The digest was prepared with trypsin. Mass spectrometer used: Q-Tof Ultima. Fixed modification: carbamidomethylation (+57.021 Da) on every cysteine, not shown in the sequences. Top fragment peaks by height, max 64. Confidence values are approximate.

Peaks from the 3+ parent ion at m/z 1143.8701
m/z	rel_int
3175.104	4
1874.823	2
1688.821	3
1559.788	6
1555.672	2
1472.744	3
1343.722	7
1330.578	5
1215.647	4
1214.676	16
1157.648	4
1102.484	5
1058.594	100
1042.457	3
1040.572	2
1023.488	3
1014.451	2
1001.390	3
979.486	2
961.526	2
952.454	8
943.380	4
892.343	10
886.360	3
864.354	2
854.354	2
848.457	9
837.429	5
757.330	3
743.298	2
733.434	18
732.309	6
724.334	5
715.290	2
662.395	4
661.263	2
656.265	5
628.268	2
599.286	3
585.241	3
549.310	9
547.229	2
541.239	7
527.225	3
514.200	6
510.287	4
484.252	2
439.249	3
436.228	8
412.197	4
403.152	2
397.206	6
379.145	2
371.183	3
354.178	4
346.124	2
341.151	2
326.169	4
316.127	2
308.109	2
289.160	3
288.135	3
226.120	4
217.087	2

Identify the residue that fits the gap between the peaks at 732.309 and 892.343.
The residue mass of cysteine (C) with carbamidomethylation is 160.031, which matches the gap of 160.034.

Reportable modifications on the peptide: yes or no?
Nope.

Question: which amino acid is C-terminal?
That is arginine (R).

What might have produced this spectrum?
FCAPAGQCPIIDPQWESEEGVPIDAIIFGGR
Match probability: 99%

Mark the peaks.
226.120 (PQ internal), 288.135 (WE-CO internal), 289.160 (y3), 308.109 (b2), 316.127 (WE internal), 326.169 (IDP internal), 346.124 (ESE internal), 354.178 (PAGQ internal), 379.145 (b3), 397.206 (PIDA internal), 412.197 (PQW internal), 436.228 (y4), 439.249 (PIID internal), 510.287 (PIDAI internal), 527.225 (DPQW internal), 541.239 (PQWE internal), 547.229 (b5), 549.310 (y5), 628.268 (PQWES internal), 662.395 (y6), 715.290 (b7-NH3), 732.309 (b7), 733.434 (y7), 848.457 (y8), 892.343 (b8), 961.526 (y9), 1040.572 (y10-H2O), 1058.594 (y10), 1102.484 (b10), 1157.648 (y11), 1214.676 (y12), 1330.578 (b12), 1343.722 (y13), 1472.744 (y14), 1555.672 (b14), 1559.788 (y15), 1688.821 (y16)

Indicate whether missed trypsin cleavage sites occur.
No, none.